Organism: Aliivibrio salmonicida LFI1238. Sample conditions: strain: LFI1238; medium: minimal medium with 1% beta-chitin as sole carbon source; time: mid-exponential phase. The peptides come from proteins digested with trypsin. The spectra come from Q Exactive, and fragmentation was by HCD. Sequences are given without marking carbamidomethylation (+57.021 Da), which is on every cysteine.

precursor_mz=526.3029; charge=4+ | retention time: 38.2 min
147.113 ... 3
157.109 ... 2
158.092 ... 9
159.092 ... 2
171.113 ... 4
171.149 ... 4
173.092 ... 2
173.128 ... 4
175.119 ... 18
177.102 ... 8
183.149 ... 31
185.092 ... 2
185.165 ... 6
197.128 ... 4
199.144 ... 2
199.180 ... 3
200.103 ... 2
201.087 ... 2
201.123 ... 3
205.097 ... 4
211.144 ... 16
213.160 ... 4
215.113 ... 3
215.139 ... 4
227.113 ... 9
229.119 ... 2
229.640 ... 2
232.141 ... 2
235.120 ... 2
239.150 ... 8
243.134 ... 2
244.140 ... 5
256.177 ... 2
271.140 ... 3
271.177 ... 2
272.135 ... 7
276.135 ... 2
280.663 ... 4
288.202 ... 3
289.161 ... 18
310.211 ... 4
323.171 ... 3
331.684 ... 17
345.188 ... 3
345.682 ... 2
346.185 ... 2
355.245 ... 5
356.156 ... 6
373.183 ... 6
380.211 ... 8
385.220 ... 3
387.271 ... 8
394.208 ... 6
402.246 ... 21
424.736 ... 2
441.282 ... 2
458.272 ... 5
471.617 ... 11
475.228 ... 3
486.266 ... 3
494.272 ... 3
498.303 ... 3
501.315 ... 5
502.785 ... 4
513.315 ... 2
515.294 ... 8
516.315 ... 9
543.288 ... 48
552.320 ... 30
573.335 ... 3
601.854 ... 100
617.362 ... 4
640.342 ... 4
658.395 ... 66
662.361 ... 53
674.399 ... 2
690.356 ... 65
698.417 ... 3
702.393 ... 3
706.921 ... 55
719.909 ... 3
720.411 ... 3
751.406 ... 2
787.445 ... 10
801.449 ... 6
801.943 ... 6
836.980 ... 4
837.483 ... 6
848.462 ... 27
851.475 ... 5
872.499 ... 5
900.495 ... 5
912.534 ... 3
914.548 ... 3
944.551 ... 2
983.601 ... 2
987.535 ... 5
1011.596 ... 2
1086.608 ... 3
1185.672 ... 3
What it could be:
1. SREIGFPLVVRPSYVLGGR	99%
Modifications: none | Molecular formula: C96H156N28O25 | Calculated monoisotopic mass: 2101.1796 Da | Precursor error: +1.4 ppm | Share of listed intensity explained: 81% | Protein: Carbamoyl phosphate synthase large chain (carB, B6END0) | Organism: Aliivibrio salmonicida | Precursor neutral mass: 2101.182 Da | Order not fixed by the main ion series: S1-R2
Annotated peaks: 175.119 is y1+; 232.141 is y2+; 289.161 is y3+; 402.246 is y4+; 501.315 is y5+; 751.406 is y7+; 848.462 is y8+; 424.736 is y8++; 502.785 is y9++; 552.320 is y10++; 601.854 is y11++; 658.395 is y12++; 706.921 is y13++; 471.617 is y13+++; 244.140 is b2+; 373.183 is b3+; 486.266 is b4+; 543.288 is b5+; 690.356 is b6+; 345.682 is b6++; 394.208 is b7++; 900.495 is b8+; 719.909 is b13++; 801.449 is b14++; 157.109 is y1-H2O+; 158.092 is y1-NH3+; 215.113 is y2-NH3+; 272.135 is y3-NH3+; 385.220 is y4-NH3+; 987.535 is y9-NH3+; 494.272 is y9-NH3++; 1086.608 is y10-NH3+; 1185.672 is y11-NH3+; 227.113 is b2-NH3+; 356.156 is b3-NH3+; 345.188 is a3+; 458.272 is a4+; 515.294 is a5+; 662.361 is a6+; 872.499 is a8+; 171.113 is IG internal; 171.149 is VV-CO internal; 177.102 is GF-CO internal; 183.149 is PL-CO internal; 185.092 is PS internal; 185.165 is LV-CO internal; 199.144 is VV internal; 205.097 is GF internal; 211.144 is PL internal; 213.160 is LV internal; 215.139 is EI-CO internal; 243.134 is EI internal; 256.177 is VR internal; 310.211 is PLV internal; 355.245 is VVR internal; 720.411 is b13++ 13C